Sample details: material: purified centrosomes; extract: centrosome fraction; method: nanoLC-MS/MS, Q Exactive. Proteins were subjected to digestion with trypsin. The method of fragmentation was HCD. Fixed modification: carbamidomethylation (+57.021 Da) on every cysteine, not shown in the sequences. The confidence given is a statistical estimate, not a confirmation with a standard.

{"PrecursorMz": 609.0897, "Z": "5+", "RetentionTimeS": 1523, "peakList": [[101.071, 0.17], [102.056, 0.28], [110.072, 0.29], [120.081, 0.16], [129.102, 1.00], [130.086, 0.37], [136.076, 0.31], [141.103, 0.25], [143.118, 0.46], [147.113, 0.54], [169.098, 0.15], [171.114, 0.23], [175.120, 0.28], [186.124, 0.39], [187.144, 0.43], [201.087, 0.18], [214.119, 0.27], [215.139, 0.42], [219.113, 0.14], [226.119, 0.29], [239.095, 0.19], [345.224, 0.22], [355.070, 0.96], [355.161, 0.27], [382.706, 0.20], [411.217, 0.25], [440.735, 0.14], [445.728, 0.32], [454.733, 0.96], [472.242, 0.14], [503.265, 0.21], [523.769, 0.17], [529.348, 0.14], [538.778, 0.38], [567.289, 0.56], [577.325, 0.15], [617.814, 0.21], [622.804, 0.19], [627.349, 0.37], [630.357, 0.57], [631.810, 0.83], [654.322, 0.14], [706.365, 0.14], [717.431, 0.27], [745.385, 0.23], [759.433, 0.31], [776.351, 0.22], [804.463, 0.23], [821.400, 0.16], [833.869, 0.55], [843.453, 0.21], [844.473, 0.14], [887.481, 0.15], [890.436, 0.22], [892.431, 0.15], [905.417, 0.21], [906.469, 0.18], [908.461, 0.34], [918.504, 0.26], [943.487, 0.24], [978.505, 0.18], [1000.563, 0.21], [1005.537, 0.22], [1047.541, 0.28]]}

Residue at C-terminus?
Lysine [K].

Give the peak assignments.
147.113: y1 | 577.325: y5 | 706.365: y6 | 654.322: y11 2+ | 776.351: y13 2+ | 833.869: y14 2+ | 627.349: b5 | 382.706: b6 2+ | 411.217: b7 2+ | 908.461: b8 | 454.733: b8 2+ | 503.265: b9 2+ | 538.778: b10 2+ | 567.289: b11 2+ | 631.810: b12 2+ | 129.102: y1-H2O | 130.086: y1-NH3 | 445.728: b8-H2O 2+ | 622.804: b12-H2O 2+ | 226.119: int(PAG) | 355.161: int(PAGE) | 102.056: E immonium | 110.072: H immonium

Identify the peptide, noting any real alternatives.
RILEDHGSPAGEIDDEDKDKDETETVK (confident, 99%)